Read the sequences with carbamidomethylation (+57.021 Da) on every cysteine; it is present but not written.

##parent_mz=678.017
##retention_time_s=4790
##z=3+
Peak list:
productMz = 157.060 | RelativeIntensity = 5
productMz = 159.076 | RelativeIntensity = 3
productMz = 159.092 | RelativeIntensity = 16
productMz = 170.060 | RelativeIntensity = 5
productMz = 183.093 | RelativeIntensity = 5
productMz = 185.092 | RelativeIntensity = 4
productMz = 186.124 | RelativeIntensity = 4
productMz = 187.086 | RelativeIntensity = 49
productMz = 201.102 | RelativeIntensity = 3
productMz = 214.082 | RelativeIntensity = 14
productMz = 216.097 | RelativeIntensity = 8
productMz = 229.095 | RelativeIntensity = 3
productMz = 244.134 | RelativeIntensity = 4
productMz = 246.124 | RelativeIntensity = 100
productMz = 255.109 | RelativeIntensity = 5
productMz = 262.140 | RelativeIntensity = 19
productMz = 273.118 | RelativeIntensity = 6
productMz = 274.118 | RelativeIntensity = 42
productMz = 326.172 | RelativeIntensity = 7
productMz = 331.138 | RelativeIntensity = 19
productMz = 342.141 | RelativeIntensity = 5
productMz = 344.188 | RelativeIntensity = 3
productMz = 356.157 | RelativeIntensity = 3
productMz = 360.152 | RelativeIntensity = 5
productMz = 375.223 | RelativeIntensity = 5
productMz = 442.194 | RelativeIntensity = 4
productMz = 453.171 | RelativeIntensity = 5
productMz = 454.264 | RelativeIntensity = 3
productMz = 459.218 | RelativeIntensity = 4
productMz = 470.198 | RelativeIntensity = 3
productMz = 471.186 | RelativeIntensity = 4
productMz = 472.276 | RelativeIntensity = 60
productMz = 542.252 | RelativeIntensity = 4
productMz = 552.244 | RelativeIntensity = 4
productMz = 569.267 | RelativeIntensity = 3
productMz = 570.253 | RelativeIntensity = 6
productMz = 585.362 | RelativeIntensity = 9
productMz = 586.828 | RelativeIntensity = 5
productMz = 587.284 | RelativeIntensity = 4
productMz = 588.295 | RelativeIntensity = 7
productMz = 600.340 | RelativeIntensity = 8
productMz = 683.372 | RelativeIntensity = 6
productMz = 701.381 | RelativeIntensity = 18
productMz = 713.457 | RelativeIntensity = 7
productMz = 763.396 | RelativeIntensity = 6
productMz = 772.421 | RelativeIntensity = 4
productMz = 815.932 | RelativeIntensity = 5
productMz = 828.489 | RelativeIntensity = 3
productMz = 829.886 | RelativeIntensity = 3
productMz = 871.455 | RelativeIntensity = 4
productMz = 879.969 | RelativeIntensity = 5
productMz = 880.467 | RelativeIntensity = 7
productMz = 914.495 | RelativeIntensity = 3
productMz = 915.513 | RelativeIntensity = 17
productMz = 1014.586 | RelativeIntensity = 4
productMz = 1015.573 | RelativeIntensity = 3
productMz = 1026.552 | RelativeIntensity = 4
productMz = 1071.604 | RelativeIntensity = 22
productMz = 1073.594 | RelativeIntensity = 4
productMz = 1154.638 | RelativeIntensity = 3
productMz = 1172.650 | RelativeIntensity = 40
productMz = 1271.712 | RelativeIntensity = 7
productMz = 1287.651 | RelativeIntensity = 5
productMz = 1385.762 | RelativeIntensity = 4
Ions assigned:
m/z 262.140: y2 +DK
m/z 375.223: y3 +L
m/z 472.276: y4 +P
m/z 585.362: y5 +L
m/z 713.457: y6 +K
m/z 828.489: y7 +D
m/z 915.513: y8 +S
m/z 1014.586: y9 +V
m/z 1071.604: y10 +G
m/z 1172.650: y11 +T
m/z 586.828: y11++
m/z 1271.712: y12 +V
m/z 1385.762: y13 +N
m/z 772.421: y15++ +GT
m/z 815.932: y16++ +S
m/z 879.969: y18++ +GA
m/z 274.118: b2 +SW
m/z 331.138: b3 +G
m/z 454.264: y4-H2O
m/z 1154.638: y11-H2O
m/z 871.455: y18-NH3++
m/z 246.124: a2
m/z 159.076: internal-AS
m/z 216.097: internal-TN
m/z 255.109: internal-GTN-H2O
m/z 273.118: internal-GTN
m/z 326.172: internal-PLD
m/z 360.152: internal-SGTN
m/z 159.092: immonium W
m/z 880.467: y18++ iso1
Best candidate: SWGASGTNVTGVSDKLPLDK
Confidence in the match: 99%
Backbone bonds with an ion: 16 of 19; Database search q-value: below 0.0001; Protein match: ABC transporter, periplasmic substrate-binding protein (Rmet_1211, Q1LP29); Organism: Cupriavidus metallidurans; Measured neutral mass: 2031.029 Da; Residues the ladder does not order: S1-W2, G6-T7, D19-K20

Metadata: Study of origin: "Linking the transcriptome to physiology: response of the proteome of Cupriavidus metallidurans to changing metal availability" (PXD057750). Sample organism: Cupriavidus metallidurans CH34. The sample: medium: Tris-buffered mineral salt medium with sodium gluconate. enzyme=trypsin. Instrument = Orbitrap Exploris 480; fragmentation = HCD.